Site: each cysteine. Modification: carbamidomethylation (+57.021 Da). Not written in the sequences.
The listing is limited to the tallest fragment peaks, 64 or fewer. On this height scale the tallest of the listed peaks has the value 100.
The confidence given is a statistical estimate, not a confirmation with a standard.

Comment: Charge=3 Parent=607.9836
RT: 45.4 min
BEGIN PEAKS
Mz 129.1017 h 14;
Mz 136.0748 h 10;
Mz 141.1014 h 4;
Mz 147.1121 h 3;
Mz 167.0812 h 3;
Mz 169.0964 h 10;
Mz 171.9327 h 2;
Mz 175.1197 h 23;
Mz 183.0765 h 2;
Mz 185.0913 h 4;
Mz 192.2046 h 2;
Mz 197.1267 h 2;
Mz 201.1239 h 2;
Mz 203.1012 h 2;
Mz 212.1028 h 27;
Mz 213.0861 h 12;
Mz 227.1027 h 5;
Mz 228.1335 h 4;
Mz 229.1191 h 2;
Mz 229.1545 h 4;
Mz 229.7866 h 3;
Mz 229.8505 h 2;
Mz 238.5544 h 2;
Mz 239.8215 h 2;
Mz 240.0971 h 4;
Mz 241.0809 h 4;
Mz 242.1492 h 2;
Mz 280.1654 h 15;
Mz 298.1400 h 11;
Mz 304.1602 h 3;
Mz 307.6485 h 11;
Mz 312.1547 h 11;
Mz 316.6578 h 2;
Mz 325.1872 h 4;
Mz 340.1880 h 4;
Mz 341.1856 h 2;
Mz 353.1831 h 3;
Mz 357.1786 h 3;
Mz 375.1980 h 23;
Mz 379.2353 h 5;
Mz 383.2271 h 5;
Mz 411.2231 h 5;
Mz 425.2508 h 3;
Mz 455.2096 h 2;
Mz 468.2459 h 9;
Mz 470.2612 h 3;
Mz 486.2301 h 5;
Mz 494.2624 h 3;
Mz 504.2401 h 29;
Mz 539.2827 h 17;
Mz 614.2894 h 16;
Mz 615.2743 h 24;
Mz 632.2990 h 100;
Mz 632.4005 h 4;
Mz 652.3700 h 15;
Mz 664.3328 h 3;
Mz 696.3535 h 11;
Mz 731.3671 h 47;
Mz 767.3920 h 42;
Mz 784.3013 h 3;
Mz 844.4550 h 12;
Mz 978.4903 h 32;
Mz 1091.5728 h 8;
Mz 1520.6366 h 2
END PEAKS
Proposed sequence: APEIQIDPNLVQEAER
Est. probability: 99%
Mods: none
Mass error: +1.2 ppm
Bond coverage: 13 of 15
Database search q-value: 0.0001
Stretches of unproven order: A1-P2, P8-N9
What each peak is: 141.1014 -> a2; 169.0964 -> b2; 175.1197 -> y1; 185.0913 -> int. DP-CO; 201.1239 -> int. ID-CO; 212.1028 -> int. PN; 213.0861 -> int. DP; 227.1027 -> int. PE; 228.1335 -> int. NL; 229.1191 -> int. ID; 242.1492 -> int. IQ; 298.1400 -> b3; 304.1602 -> y2; 307.6485 -> y5-H2O^2; 325.1872 -> int. PNL; 340.1880 -> int. PEI; 357.1786 -> y6-H2O^2; 375.1980 -> y3; 383.2271 -> a4; 411.2231 -> b4; 468.2459 -> int. PEIQ; 470.2612 -> int. IQID; 486.2301 -> y4-H2O; 504.2401 -> y4; 539.2827 -> b5; 614.2894 -> y5-H2O; 615.2743 -> y5-NH3; 632.2990 -> y5; 652.3700 -> b6; 696.3535 -> int. PEIQID; 731.3671 -> y6; 767.3920 -> b7; 844.4550 -> y7; 978.4903 -> b9; 1091.5728 -> b10

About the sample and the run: The biological material was derived from Toxoplasma gondii GT1. The proteins were cleaved with trypsin. The instrument used was Q Exactive Plus.